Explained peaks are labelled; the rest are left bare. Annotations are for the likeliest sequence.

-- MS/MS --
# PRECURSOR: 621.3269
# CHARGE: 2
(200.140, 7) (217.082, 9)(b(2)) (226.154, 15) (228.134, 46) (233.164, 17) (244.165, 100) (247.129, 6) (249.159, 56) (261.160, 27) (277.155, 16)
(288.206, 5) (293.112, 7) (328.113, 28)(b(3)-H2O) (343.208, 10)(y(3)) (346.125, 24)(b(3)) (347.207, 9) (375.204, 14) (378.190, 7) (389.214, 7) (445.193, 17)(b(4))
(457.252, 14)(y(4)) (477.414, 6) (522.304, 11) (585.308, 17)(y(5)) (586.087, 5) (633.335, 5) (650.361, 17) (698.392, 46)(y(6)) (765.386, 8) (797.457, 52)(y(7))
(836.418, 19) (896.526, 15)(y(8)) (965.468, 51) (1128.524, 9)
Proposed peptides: {"DTEVVLQNPAR": "secure"}
PTMs: none; Monoisotopic mass: 1240.6412 Da; Bonds covered: 7 of 10; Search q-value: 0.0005; Protein match: Cytochrome f (petA, P26293); Location: 279-289; Precursor neutral mass: 1240.639 Da

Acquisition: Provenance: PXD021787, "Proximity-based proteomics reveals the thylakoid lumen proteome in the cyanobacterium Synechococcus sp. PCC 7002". Species in the dataset: Synechococcus sp. and Picosynechococcus sp. PCC 7002. Conditions of this sample: strain: PCC 7002; material: cells; medium: A+ medium, 37 °C, continuous light; treatment: biotin-phenol 2.5 mM 30 min then H2O2 10 mM 1 min (APEX2 labelling); extract: streptavidin enrichment of biotinylated proteins, on-bead trypsin digest. Proteins were subjected to digestion with trypsin. The instrument used was Q Exactive HF-X. The peak lists were processed by MaxQuant, which moves fragments of known charge to their 1+ m/z.